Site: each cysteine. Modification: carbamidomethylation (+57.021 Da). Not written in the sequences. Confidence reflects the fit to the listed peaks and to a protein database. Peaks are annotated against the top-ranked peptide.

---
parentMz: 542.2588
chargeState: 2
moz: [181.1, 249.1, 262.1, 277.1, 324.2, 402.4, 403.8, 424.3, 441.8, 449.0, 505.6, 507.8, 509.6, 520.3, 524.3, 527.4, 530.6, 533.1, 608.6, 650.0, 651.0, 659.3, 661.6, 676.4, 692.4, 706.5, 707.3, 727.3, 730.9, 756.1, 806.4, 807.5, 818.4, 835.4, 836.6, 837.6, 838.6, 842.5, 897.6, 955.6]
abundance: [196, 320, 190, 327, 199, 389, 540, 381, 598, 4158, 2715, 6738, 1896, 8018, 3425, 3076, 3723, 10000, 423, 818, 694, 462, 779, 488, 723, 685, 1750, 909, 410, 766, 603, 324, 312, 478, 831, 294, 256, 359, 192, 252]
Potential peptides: no reliable match

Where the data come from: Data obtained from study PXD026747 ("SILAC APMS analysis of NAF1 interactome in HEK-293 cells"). The origin of the sample is Homo sapiens. Sample conditions: strain: Flp-In T-REx 293; material: cells; time: 3 h induction. The digesting enzyme was trypsin. Tandem mass spectra were obtained on LTQ Orbitrap Elite. Fragment m/z values are accurate only to about 0.5.